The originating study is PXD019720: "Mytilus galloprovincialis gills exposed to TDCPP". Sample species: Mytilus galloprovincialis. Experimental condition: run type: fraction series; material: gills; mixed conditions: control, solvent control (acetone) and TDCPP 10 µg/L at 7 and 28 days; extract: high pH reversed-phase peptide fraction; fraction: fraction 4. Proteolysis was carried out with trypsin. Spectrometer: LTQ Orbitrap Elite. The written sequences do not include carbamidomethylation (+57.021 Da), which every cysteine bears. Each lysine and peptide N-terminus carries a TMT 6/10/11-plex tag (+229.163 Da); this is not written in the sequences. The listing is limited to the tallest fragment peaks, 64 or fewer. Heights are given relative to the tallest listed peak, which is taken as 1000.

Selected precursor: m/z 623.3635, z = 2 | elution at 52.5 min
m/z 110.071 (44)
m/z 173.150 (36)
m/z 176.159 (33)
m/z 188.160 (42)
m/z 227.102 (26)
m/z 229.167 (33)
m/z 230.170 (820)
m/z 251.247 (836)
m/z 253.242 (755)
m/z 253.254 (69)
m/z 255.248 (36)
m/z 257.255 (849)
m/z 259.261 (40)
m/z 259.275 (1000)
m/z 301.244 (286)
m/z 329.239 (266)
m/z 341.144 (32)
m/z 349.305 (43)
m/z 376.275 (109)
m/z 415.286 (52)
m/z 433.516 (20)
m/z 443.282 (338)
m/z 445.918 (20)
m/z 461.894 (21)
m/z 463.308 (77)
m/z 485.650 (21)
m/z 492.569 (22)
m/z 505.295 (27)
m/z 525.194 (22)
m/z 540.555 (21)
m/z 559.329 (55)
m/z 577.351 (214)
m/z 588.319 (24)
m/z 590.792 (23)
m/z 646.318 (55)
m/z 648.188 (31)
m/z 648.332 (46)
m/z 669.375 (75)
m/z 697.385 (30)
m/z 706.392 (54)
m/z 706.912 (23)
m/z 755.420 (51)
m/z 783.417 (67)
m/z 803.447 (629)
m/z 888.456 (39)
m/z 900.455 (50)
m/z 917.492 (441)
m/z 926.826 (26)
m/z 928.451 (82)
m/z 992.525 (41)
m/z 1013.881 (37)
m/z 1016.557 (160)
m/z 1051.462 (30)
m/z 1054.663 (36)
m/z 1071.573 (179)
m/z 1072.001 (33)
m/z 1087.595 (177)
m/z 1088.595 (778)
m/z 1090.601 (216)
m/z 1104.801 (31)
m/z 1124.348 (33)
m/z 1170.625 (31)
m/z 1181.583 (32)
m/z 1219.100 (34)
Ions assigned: 230.170 is tag ion; 803.447 is y5; 917.492 is y6; 443.282 is b2; 301.244 is a1; 329.239 is b1; 577.351 is y3; 376.275 is y1; 463.308 is y2; 669.375 is b4; 783.417 is b5; 706.392 is y4; 415.286 is a2; 755.420 is a5; 900.455 is y6-NH3; 341.144 is int NPE
Peptide call: VNPENSK (near certain)
Modifications: only the fixed ones; Chemical formula: C48[13C]8H94N12[15N]2O17; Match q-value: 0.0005; From protein: Nuclear migration protein nudC (MGAL_10B074680, A0A8B6GXZ3); Protein's organism: Mytilus galloprovincialis; Observed mass: 1244.712 Da